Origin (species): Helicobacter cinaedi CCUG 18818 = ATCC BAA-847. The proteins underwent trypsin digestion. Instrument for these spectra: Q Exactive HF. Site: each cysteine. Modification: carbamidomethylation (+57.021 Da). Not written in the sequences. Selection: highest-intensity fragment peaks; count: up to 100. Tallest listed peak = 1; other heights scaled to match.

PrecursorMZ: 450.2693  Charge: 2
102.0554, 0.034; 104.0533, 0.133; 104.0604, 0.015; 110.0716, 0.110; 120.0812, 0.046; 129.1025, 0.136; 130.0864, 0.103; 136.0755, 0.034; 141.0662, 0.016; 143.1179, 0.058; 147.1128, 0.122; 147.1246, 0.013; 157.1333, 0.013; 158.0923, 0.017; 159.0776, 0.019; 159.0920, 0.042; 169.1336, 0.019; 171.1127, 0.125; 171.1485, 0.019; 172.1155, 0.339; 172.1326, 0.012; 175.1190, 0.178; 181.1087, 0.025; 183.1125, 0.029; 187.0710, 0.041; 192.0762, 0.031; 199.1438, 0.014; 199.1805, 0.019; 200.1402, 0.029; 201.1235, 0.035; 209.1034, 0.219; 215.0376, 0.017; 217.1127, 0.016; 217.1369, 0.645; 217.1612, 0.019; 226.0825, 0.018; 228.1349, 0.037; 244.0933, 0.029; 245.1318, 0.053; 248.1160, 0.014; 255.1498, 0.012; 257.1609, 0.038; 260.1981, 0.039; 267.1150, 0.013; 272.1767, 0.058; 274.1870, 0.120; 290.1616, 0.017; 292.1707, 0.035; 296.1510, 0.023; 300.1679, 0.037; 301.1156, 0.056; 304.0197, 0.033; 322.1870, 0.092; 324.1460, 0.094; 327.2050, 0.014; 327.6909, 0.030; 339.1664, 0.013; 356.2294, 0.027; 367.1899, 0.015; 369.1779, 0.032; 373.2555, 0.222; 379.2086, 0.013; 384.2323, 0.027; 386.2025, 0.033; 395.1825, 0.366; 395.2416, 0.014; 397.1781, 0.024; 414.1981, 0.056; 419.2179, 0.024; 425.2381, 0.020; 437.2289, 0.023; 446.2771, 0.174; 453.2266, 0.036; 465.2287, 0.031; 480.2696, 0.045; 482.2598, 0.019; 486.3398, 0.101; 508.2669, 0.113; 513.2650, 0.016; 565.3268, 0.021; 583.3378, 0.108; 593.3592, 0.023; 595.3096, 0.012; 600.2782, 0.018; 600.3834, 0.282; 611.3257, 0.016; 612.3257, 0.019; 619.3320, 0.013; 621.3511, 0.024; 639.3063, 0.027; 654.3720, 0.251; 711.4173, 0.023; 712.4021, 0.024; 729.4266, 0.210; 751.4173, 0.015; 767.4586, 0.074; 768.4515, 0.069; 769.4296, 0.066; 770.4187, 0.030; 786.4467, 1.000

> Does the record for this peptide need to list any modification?
Negative.

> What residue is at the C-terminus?
The residue is arginine (R).

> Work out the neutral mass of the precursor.
That works out to 898.524 Da: (m/z − 1.00728) × 2.

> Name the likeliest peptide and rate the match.
IGENIVVR
Probability: 0.99

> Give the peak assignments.
102.0554 -> imm(E), 143.1179 -> a2, 158.0923 -> y1-NH3, 171.1127 -> b2, 175.1190 -> y1, 257.1609 -> y2-NH3, 274.1870 -> y2, 301.1156 -> internal GEN, 327.2050 -> internal NIV, 356.2294 -> y3-NH3, 373.2555 -> y3, 386.2025 -> a4, 414.1981 -> b4, 486.3398 -> y4, 600.3834 -> y5, 711.4173 -> y6-H2O, 712.4021 -> y6-NH3, 729.4266 -> y6, 786.4467 -> y7
Further peaks fit a co-eluting peptide: MIAHWLK [z=2] - 147.1128 -> y1, 245.1318 -> b2, 260.1981 -> y2, 446.2771 -> y3, 453.2266 -> b4, 583.3378 -> y4, 639.3063 -> b5, 654.3720 -> y5, 767.4586 -> y6